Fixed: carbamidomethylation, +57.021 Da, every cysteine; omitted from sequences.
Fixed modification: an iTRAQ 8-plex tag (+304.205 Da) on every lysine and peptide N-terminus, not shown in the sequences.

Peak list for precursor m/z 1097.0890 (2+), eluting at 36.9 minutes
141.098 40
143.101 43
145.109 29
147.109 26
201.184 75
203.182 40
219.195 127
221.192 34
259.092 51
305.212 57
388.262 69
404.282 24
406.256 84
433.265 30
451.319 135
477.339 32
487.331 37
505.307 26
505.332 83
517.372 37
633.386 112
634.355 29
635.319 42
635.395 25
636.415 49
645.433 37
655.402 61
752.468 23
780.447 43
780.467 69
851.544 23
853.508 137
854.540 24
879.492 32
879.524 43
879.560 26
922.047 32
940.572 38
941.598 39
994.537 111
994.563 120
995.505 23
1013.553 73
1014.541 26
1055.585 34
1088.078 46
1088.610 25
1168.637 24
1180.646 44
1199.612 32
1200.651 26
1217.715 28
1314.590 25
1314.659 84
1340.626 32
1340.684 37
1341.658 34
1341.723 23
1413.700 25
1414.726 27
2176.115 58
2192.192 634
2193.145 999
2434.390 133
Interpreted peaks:
305.212  tag ion
406.256  b1
451.319  y1
477.339  a2
505.332  b2
633.386  b3
655.402  y3
780.447  b4
853.508  y5
879.524  b5
994.563  b6
1013.553  y6
1088.078  p-H2O++
1180.646  b7
1199.612  y7
1314.659  y8
1340.684  b8
1413.700  y9
Possible identities:
  TVQFVDWCPTGFK (0.99)
PTMs: only the fixed ones
Molecular formula: C88[13C]14H153N23[15N]2O26S
Bond coverage: 10 of 12
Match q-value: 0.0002
Observed mass: 2192.163 Da
Residues whose order the peaks leave open: P9-T10, G11-F12

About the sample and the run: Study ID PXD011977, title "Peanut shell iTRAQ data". organism=Arachis hypogaea. The sample: run type: fraction series; material: shell; extract: high-pH reversed-phase peptide fraction; itraq channels: mixed treatment conditions. enzyme=trypsin. MS instrument: TripleTOF 5600.